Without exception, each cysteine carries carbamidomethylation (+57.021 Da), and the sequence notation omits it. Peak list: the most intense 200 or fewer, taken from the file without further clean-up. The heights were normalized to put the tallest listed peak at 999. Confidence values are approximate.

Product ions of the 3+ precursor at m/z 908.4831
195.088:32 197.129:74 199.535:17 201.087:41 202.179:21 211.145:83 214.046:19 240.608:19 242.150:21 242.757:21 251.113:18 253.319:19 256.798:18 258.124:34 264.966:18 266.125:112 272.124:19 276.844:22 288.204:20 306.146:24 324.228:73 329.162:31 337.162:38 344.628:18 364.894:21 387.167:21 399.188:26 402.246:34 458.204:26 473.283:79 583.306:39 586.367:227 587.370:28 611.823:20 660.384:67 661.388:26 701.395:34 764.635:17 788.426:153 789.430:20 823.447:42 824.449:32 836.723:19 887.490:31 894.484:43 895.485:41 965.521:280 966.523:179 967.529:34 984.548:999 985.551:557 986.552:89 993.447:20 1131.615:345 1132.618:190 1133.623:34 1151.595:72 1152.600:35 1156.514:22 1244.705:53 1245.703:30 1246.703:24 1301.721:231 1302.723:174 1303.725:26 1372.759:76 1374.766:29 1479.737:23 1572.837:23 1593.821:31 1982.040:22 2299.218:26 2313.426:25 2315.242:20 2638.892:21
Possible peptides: {"GHAAPILYAAWAEAGLFPVSDLANLR": 0.99}
Calculated monoisotopic mass: 2722.4231 Da | Precursor error: +1.6 ppm | Explained intensity: 91% | Cleavages seen: 21 of 25 | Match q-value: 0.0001 | Neutral mass: 2722.427 Da
Assignments:
984.55: y9
985.55: y9 iso1
1131.62: y10
965.52: b10
1301.72: y12
586.37: y5
1132.62: y10 iso1
966.52: b10 iso1
1302.72: y12 iso1
788.43: y7
266.13: b3
986.55: y9 iso2
211.15: internal PI
473.28: y4
1372.76: y13
197.13: internal PV
324.23: internal PIL
1151.60: b11
660.38: b7
1244.71: y11
894.48: b9
823.45: b8
201.09: internal AE
895.49: b9 iso1
583.31: internal PVSDLA
337.16: b4
1152.60: b11 iso1
701.40: y6
967.53: b10 iso2
258.12: internal AW
402.25: y3
1133.62: y10 iso2
824.45: b8 iso1
195.09: b2
329.16: internal AAW
887.49: y8
1245.70: y11 iso1
587.37: y5 iso1
1303.73: y12 iso2
399.19: internal PVSD
458.20: internal AWAE
661.39: b7 iso1
1246.70: y11 iso2
306.15: internal YAA
1572.84: y15
1479.74: b15
242.15: internal AGL
387.17: internal WAE
611.82: b12 2+
789.43: y7 iso1
288.20: y2
272.12: internal AEA

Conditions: Proteolytic enzyme: trypsin. Measured on Q Exactive.